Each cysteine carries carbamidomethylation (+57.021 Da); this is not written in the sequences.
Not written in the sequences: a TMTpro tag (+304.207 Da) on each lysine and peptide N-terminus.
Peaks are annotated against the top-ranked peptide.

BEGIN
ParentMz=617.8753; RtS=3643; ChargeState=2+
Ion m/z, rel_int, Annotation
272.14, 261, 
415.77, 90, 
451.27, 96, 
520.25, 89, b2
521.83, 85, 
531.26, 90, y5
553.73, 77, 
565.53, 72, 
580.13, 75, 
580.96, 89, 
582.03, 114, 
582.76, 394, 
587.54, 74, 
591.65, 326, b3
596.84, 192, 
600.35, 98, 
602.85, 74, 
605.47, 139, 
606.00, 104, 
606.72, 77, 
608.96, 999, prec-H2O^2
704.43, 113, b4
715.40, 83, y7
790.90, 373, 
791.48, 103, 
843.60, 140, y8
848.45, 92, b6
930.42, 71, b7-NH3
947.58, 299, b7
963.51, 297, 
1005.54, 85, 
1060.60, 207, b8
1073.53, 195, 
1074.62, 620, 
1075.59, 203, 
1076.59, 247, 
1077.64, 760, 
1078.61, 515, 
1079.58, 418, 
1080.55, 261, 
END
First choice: SQAIGSVLR
Assignment confidence: very strong
Mods: only the fixed ones
Mass error: -0.4 ppm
Explained intensity: 29%
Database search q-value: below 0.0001
From protein: Potassium efflux system kefA / Small-conductance mechanosensitive channel (KY5_2792, A0A291Q7P1)
Location: 103-111
Taxon: Streptomyces formicae
Observed mass: 1233.736 Da

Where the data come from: Sample from Streptomyces formicae. Recorded for this sample: material: whole-cell biomass; medium: SFM agar; time: 5 days growth. Protease for the digest: trypsin. Mass spectrometer Orbitrap Eclipse, fragmentation CID. Fragment m/z values are accurate only to about 0.5.